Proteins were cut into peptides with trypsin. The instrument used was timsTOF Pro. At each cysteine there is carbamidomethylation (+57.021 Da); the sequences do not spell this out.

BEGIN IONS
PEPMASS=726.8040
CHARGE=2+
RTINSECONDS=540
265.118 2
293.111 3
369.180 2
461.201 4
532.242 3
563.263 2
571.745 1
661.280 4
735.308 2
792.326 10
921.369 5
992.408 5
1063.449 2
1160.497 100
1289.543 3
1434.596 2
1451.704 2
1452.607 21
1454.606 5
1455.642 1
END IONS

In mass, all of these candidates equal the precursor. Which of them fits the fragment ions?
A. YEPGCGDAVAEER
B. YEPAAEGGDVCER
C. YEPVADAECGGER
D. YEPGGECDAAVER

B fits best. The b and y ions that match come to 4 for A, 12 for B, 4 for C and 4 for D.

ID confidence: 99%
Labelled peaks: [(563.263, "y(4)"), (735.308, "y(6) +GD"), (792.326, "y(7) +G"), (921.369, "y(8) +E"), (992.408, "y(9) +A"), (1063.449, "y(10) +A"), (1160.497, "y(11) +P"), (1289.543, "y(12) +E"), (293.111, "b(2) +YE"), (461.201, "b(4) +PA"), (532.242, "b(5) +A"), (661.280, "b(6) +E"), (571.745, "y(11)-H2O^2+"), (265.118, "a(2)"), (1452.607, "p")]